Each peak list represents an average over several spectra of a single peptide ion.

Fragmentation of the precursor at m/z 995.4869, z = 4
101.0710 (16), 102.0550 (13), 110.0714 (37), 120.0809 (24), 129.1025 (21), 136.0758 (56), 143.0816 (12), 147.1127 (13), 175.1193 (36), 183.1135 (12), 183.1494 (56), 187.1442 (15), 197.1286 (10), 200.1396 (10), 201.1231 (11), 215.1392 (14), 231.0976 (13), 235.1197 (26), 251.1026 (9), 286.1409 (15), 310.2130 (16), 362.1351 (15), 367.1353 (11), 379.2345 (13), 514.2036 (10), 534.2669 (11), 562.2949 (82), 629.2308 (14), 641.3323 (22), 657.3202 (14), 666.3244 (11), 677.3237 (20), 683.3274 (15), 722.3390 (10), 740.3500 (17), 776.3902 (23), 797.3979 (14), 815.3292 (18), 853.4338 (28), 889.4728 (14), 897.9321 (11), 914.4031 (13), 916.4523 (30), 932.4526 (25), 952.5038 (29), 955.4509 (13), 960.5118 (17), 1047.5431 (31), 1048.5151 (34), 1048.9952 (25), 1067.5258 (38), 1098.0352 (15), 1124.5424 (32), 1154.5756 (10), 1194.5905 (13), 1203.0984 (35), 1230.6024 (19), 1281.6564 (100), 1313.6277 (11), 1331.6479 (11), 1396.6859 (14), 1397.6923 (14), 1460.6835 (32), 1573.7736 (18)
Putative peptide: AAQGAFHGIVDYTELPLVSVDFN(deam)HDPHSAIVDGTQTR
Confidence: very strong, 99%
Modifications: deamidation on N23 | Formula: C176H264N48O58 | Calculated monoisotopic mass: 3977.9184 Da | Bond coverage: 21 of 36 | Protein match: D-erythrose-4-phosphate dehydrogenase (epd, P0A9B6) | Taxon: Escherichia coli | Stretches of unproven order: Q3-H7, P16-V18, S19-H24, G33-T36
Matched peaks:
101.0710	Q immonium
102.0550	E immonium
110.0714	H immonium
120.0809	F immonium
136.0758	Y immonium
143.0816	b2
175.1193	y1
231.0976	int. TE
235.1197	int. PH
310.2130	int. PLV
534.2669	b11²⁺
562.2949	y5
641.3323	y12²⁺
657.3202	b13-H2O²⁺
666.3244	b13²⁺
677.3237	y6
683.3274	b7
722.3390	b8-H2O
740.3500	b8
776.3902	y7
853.4338	b9
889.4728	y8
932.4526	b26³⁺
952.5038	b10
960.5118	y9
1047.5431	y10
1048.9952	y19²⁺
1067.5258	b11
1194.5905	y22-H2O²⁺
1230.6024	b12
1281.6564	y12
1313.6277	b13-H2O
1331.6479	b13
1396.6859	y13
1397.6923	y13 M+1
1460.6835	b14
1573.7736	b15

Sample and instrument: The sample comes from Escherichia coli. Precursor fragmentation: HCD.